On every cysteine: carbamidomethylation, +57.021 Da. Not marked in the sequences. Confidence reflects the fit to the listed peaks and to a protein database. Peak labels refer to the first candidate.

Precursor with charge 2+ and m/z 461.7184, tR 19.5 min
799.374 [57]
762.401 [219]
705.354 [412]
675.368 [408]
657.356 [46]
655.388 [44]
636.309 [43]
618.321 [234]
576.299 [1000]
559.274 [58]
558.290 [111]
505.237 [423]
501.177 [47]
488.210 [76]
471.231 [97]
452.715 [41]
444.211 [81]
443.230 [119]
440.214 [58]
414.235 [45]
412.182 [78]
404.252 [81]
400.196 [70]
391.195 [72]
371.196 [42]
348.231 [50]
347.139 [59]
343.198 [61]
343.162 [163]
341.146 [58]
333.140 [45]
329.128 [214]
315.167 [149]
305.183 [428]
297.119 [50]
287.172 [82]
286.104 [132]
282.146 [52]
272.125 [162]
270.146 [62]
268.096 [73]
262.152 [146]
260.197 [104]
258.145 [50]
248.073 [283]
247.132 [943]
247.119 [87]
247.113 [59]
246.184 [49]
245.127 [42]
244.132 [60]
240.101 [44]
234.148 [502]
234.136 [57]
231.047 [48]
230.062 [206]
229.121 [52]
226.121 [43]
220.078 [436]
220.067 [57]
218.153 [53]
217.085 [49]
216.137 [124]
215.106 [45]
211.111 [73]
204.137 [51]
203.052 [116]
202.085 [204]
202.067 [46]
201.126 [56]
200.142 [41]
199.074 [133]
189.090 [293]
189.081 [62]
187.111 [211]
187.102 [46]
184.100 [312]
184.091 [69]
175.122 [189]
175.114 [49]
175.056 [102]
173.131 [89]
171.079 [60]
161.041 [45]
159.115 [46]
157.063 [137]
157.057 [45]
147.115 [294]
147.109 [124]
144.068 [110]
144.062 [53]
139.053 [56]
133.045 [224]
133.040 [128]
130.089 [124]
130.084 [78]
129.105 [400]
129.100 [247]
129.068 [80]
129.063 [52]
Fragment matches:
130.089,y(1)-NH3
133.045,a(1)
147.115,y(1)
216.137,y(2)-H2O
220.078,a(2)
230.062,b(2)-H2O
234.148,y(2)
248.073,b(2)
258.145,int(VAS)
272.125,int(VN[Deamidated]G)
287.172,y(3)-H2O
305.183,y(3)
315.167,int(GVAS)
329.128,b(3)-H2O
343.162,int(N[Deamidated]GVA)
347.139,b(3)
371.196,int(VN[Deamidated]GV)
404.252,y(4)
452.715,precursor-H2O(2+)
501.177,b(5)-H2O
558.290,y(6)-H2O
559.274,y(6)-NH3
576.299,y(6)
657.356,y(7)-H2O
675.368,y(7)
762.401,y(8)
Proposed peptide: CSVN[Deamidated]GVASK
Match confidence: 99%
Mods: deamidation on N4
Formula: C36H63N11O15S
Error: -0.4 ppm
Matched intensity: 40%
Bond coverage: 7 of 8

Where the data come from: The sample was prepared from Homo sapiens. The sample: clinical group: histologically normal; time: adult; material: liver; extract: SDS-PAGE gel protein fractionation; method: gel fractionation, LTQ Orbitrap Elite; fraction: 07. Protease: trypsin. The data were collected using HCD fragmentation.